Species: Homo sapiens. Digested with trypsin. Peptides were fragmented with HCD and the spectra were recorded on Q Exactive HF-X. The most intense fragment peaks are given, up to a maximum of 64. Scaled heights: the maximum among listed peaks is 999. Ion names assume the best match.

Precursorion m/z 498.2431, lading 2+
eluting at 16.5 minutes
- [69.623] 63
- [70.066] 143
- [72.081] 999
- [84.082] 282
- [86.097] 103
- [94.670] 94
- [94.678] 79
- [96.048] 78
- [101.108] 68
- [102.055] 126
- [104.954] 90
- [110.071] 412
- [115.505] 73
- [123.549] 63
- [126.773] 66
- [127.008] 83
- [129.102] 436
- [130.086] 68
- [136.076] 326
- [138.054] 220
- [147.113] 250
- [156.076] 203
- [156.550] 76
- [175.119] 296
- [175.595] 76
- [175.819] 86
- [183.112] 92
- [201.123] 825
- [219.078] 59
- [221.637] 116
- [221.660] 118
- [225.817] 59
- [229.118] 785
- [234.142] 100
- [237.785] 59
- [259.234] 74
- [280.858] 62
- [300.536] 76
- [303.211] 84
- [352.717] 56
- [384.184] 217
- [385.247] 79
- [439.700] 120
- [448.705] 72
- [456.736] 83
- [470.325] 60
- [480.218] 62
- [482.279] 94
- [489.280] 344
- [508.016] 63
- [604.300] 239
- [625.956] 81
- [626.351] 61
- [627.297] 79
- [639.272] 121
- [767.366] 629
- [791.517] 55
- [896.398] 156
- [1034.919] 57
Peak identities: y1 +K 147.11, y2 +R 303.21, y4 +GE 489.28, y5 +D 604.30, y6 +Y 767.37, y6^2 384.18, y7 +E 896.40, y7^2 448.71, b2 +VE 229.12, y1-H2O 129.10, y1-NH3 130.09, y7-H2O^2 439.70, a2 201.12, imm V 72.08, imm K-NH3 84.08, imm K 101.11, imm E 102.06, imm Y 136.08
Assignment: VEYDGERK
Estimated confidence: firm, 99%
Runners-up: nothing close
Mods: none; Theoretical neutral mass: 994.4720 Da; Mass error: -0.3 ppm; Share of listed intensity explained: 60%; Bonds covered: 6 of 7; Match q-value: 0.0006; Organism: Homo sapiens; Observed mass: 994.472 Da; Stretches of unproven order: G5-E6